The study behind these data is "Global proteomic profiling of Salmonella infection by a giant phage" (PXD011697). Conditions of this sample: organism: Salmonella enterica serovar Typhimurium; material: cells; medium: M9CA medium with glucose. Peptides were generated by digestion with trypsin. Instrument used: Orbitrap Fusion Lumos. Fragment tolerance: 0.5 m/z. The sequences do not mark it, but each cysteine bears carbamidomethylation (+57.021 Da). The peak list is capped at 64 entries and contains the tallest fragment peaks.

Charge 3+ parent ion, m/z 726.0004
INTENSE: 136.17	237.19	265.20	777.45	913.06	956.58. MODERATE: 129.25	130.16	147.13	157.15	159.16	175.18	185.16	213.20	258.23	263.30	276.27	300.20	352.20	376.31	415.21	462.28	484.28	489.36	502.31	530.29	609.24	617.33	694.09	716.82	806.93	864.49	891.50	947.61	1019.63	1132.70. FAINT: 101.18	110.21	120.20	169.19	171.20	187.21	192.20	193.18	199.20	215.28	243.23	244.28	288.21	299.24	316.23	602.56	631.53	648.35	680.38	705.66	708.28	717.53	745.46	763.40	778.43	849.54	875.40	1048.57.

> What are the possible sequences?
1. TYSPDSDDYLKNPAFWEK (99%)

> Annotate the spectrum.
Imm-F: 120.20
Imm-Y: 136.17
y1: 147.13
Imm-W: 159.16
a2: 237.19
y2-H2O: 258.23
b2: 265.20
y2: 276.27
b3: 352.20
y3: 462.28
y4 or y15^3: 609.24
y10^2: 648.35
y5: 680.38
y12^2: 763.40
y6: 777.45
y6 M+1: 778.43
y13^2: 806.93
y14^2: 864.49
y7: 891.50
y15^2: 913.06
y16^2: 956.58
y8: 1019.63
y9: 1132.70